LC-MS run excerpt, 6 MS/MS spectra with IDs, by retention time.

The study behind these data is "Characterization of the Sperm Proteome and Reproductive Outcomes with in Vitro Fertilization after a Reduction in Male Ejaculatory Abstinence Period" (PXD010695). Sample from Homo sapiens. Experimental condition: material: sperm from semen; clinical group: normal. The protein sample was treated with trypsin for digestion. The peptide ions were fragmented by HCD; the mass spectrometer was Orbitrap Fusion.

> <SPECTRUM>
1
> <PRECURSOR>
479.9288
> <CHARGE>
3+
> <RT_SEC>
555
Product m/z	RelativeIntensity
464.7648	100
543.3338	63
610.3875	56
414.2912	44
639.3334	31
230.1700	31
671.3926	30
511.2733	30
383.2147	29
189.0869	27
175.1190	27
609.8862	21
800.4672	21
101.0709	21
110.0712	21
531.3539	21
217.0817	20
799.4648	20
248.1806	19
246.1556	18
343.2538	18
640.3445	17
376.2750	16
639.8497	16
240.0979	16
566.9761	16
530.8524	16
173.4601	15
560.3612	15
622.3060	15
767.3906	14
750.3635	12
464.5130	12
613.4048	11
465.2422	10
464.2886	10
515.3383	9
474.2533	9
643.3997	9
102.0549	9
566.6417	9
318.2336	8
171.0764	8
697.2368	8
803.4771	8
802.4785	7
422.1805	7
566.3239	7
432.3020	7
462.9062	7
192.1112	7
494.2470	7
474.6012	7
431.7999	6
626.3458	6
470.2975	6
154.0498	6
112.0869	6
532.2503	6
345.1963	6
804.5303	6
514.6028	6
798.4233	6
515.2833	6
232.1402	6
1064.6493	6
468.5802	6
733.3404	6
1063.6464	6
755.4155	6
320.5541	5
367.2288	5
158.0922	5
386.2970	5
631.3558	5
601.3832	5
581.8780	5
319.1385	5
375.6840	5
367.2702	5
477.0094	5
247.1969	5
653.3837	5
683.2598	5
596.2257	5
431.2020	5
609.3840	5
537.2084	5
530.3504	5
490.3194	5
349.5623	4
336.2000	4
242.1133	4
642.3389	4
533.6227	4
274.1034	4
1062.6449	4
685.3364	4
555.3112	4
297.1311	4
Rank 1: [+229.1629]-LAEQQQQHAR (confidence 0.99)
Labelled peaks:
- 101.0709: immonium Q
- 102.0549: immonium E
- 110.0712: immonium H
- 112.0869: immonium R-NH3
- 158.0922: y1-NH3
- 175.1190: y1
- 192.1112: y3^2
- 230.1700: cleaved tag
- 246.1556: y2
- 343.2538: b1
- 375.6840: y6-NH3^2
- 383.2147: y3
- 386.2970: a2
- 414.2912: b2
- 474.2533: p-NH3^3
- 494.2470: y4-NH3
- 511.2733: y4
- 515.3383: a3
- 543.3338: b3
- 622.3060: y5-NH3
- 639.3334: y5
- 643.3997: a4
- 653.3837: b4-H2O
- 671.3926: b4
- 750.3635: y6-NH3
- 767.3906: y6

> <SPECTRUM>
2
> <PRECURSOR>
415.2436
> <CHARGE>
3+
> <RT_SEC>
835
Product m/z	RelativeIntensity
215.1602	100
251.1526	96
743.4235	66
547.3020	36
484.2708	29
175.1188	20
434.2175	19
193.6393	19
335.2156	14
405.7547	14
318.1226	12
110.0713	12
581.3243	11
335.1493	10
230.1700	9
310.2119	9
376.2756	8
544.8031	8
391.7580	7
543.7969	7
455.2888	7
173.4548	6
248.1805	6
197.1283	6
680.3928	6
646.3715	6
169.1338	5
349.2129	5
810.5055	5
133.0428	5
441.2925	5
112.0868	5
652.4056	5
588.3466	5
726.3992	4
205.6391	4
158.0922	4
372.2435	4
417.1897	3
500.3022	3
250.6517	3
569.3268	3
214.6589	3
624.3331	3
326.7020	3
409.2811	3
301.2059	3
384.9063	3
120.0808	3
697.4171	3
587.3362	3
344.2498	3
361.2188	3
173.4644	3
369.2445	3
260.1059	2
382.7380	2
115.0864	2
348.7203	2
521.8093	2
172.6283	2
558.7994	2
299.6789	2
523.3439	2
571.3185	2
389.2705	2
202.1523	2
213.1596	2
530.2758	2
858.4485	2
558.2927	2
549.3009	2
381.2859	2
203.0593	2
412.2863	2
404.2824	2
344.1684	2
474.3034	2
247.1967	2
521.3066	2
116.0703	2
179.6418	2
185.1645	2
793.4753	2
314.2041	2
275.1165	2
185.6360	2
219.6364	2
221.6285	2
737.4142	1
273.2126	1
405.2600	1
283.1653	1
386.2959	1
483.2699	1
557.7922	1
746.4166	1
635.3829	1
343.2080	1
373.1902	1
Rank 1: [+229.1629]-RDPVLVC[+57.0215]R (confidence 0.99)
Labelled peaks:
- 112.0868: immonium R-NH3
- 133.0428: immonium C(cam)
- 158.0922: y1-NH3
- 169.1338: internal-PV-CO
- 175.1188: y1
- 185.1645: internal-VL-CO
- 193.6393: b1^2
- 197.1283: internal-PV
- 213.1596: internal-VL
- 230.1700: cleaved tag
- 251.1526: b2^2
- 260.1059: internal-VC[+57.0215]
- 299.6789: b3^2
- 310.2119: internal-PVL
- 318.1226: y2-NH3
- 335.1493: y2
- 349.2129: b4^2
- 373.1902: internal-LVC[+57.0215]
- 405.7547: b5^2
- 409.2811: internal-PVLV
- 417.1897: y3-NH3
- 434.2175: y3
- 455.2888: b6^2
- 484.2708: b2-NH3
- 530.2758: y4-NH3
- 547.3020: y4
- 581.3243: b3-NH3
- 646.3715: y5
- 680.3928: b4-NH3
- 697.4171: b4
- 726.3992: y6-NH3
- 743.4235: y6
- 793.4753: b5-NH3
- 810.5055: b5
- 858.4485: y7

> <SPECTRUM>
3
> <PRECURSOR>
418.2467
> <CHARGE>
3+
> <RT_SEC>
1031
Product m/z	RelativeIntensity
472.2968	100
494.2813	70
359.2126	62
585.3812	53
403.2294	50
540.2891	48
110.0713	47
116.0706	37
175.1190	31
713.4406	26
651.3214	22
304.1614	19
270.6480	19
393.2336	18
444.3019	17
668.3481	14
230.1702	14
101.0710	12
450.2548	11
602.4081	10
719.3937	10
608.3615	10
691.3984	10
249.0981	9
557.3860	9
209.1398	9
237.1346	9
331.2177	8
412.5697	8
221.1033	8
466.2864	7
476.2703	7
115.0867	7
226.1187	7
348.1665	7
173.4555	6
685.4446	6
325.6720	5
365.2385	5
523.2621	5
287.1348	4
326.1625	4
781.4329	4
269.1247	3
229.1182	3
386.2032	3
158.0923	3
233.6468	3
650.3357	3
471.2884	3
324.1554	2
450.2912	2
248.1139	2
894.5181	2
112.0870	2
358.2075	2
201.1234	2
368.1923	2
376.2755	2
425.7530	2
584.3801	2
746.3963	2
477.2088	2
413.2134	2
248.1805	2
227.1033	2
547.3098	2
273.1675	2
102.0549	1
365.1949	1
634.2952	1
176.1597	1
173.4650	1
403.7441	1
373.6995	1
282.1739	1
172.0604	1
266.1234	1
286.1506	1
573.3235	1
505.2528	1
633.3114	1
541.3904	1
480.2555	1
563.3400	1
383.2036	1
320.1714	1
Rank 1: [+229.1629]-ELLQHVER (confidence 0.99)
Labelled peaks:
- 101.0710: immonium Q
- 102.0549: immonium E
- 110.0713: immonium H
- 112.0870: immonium R-NH3
- 158.0923: y1-NH3
- 175.1190: y1
- 201.1234: internal-VE-CO
- 209.1398: internal-HV-CO
- 229.1182: internal-VE
- 230.1702: cleaved tag
- 237.1346: internal-HV
- 266.1234: internal-QH
- 270.6480: y4^2
- 286.1506: y2-H2O
- 287.1348: y2-NH3
- 304.1614: y2
- 325.6720: y5-H2O^2
- 326.1625: y5-NH3^2
- 331.2177: a1
- 359.2126: b1
- 365.1949: internal-QHV
- 386.2032: y3-NH3
- 403.2294: y3
- 412.5697: p-NH3^3
- 425.7530: b5^2
- 444.3019: a2
- 466.2864: b6-H2O^2
- 472.2968: b2
- 523.2621: y4-NH3
- 540.2891: y4
- 557.3860: a3
- 585.3812: b3
- 650.3357: y5-H2O
- 651.3214: y5-NH3
- 668.3481: y5
- 685.4446: a4
- 713.4406: b4
- 781.4329: y6
- 894.5181: y7

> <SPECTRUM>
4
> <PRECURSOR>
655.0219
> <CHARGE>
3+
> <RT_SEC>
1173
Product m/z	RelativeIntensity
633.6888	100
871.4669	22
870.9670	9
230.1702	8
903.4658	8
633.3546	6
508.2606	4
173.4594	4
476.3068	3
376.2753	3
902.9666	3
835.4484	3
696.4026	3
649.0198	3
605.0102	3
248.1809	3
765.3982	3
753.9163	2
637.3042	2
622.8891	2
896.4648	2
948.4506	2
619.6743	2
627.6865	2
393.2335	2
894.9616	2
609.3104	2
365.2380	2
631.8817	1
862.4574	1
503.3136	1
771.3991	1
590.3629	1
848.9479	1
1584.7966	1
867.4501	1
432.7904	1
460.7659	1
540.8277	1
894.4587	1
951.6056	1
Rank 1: [+229.1629]-YDEM[+15.9949]VESMK[+229.1629]K[+229.1629] (confidence 0.90)
Labelled peaks:
- 230.1702: cleaved tag
- 365.2380: a1
- 376.2753: y1
- 393.2335: b1
- 432.7904: y3^2
- 476.3068: y4^2
- 508.2606: b2
- 540.8277: y5^2
- 590.3629: y6^2
- 609.3104: a3
- 633.6888: p-CH4SO^3
- 637.3042: b3
- 649.0198: p-H2O^3
- 948.4506: b6-CH4SO
- 951.6056: y4

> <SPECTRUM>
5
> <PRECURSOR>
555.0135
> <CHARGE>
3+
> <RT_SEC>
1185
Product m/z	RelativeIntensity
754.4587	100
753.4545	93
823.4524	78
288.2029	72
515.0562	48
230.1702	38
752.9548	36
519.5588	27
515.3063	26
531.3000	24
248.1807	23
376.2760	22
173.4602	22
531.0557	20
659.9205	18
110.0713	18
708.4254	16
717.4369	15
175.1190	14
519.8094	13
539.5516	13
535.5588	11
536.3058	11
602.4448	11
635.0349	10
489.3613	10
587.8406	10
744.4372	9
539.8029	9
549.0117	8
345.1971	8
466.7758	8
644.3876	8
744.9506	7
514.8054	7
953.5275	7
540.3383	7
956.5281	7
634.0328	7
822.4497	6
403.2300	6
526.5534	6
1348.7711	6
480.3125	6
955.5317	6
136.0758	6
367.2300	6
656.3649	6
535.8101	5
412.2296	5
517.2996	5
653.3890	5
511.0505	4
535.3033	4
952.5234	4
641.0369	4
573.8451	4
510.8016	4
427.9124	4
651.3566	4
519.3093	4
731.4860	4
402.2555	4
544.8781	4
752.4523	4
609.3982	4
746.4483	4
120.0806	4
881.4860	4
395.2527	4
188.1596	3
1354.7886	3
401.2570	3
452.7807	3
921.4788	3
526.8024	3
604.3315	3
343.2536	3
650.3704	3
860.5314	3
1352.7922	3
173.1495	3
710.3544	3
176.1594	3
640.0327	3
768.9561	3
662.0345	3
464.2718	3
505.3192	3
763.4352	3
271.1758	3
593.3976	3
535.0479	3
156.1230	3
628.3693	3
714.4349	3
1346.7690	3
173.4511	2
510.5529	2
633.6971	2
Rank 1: [+229.1629]-DTK[+229.1629]EEILK[+229.1629] (confidence 0.90)
Labelled peaks:
- 230.1702: cleaved tag
- 345.1971: b1
- 376.2760: y1
- 402.2555: b3^2
- 466.7758: b4^2
- 489.3613: y2
- 531.3000: b5^2
- 549.0117: p-H2O^3
- 587.8406: b6^2
- 602.4448: y3
- 609.3982: y6^2
- 644.3876: b7^2
- 659.9205: y7^2
- 731.4860: y4
- 860.5314: y5
Looks chimeric with: [+229.1629]-HILDDIR (2+, m/z 555.83): y1 175.1190, y2 288.2029, y3 403.2300, b2 480.3125, b3 593.3976, b4 708.4254, b5 823.4524

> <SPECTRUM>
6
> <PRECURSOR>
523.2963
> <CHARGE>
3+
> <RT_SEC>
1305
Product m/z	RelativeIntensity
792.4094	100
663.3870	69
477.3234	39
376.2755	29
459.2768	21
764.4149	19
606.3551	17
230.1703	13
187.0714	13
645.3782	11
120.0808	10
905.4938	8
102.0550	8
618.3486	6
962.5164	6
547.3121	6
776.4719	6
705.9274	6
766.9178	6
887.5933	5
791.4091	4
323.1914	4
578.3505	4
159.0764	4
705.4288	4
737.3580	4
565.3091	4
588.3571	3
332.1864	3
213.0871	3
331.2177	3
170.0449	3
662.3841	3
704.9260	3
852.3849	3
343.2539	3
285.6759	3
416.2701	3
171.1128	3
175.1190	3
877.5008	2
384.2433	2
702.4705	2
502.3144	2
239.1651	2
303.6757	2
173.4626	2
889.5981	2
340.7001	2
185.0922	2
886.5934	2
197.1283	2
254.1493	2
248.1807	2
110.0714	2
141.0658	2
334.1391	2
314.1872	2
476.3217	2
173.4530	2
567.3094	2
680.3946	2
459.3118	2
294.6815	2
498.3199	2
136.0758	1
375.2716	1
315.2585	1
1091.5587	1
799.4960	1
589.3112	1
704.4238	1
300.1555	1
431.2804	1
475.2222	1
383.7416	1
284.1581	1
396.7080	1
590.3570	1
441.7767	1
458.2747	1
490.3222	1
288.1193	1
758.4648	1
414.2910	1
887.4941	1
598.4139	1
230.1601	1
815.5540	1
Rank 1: [+229.1629]-TQFGEIGETK[+229.1629] (confidence 0.99)
Labelled peaks:
- 102.0550: immonium E
- 120.0808: immonium F
- 159.0764: internal-GE-CO
- 171.1128: internal-IG
- 187.0714: internal-GE
- 230.1601: y2-H2O^2
- 230.1703: cleaved tag
- 239.1651: y2^2
- 288.1193: internal-GET
- 294.6815: y3-H2O^2
- 300.1555: internal-GEI
- 323.1914: y4-H2O^2
- 331.2177: b1
- 334.1391: internal-FGE
- 376.2755: y1
- 431.2804: a2
- 459.2768: b2
- 459.3118: y2-H2O
- 477.3234: y2
- 578.3505: a3
- 588.3571: y3-H2O
- 645.3782: y4-H2O
- 663.3870: y4
- 758.4648: y5-H2O
- 764.4149: a5
- 776.4719: y5
- 792.4094: b5
- 877.5008: a6
- 905.4938: b6
- 962.5164: b7
- 1091.5587: b8